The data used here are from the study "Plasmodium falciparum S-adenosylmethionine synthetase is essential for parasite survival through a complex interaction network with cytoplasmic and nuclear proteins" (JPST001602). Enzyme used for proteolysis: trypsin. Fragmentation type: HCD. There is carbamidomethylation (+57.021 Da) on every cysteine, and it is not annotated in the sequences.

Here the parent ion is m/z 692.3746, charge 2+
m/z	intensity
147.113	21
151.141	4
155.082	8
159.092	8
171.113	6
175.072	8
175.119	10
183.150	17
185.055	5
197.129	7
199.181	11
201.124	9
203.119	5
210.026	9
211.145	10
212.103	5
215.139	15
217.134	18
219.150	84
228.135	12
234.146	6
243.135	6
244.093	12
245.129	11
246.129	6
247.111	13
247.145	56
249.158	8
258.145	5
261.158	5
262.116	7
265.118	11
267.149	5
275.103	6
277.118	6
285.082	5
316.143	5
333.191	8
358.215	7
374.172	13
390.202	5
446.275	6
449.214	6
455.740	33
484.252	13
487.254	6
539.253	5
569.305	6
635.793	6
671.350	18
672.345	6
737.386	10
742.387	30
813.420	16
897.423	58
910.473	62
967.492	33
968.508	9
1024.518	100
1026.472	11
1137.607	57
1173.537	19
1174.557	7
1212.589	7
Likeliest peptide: FVLGGPAAD(-18.01)AGLTGR, 85%
Modified residues: dehydration on D9; Molecular formula: C62H98N18O18; Calculated mass: 1382.7306 Da; Matched intensity: 58%; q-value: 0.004
Identified fragments:
175.119: y_1
333.191: y_3
446.275: y_4
671.350: y_7
742.387: y_8
813.420: y_9
910.473: y_10
455.740: y_10²⁺
967.492: y_11
484.252: y_11²⁺
1024.518: y_12
1137.607: y_13
569.305: y_13²⁺
247.145: b_2
219.150: a_2
155.082: internal-GP
171.113: internal-LG
197.129: internal-LT-H2O
212.103: internal-GGP
215.139: internal-LT
228.135: internal-LGG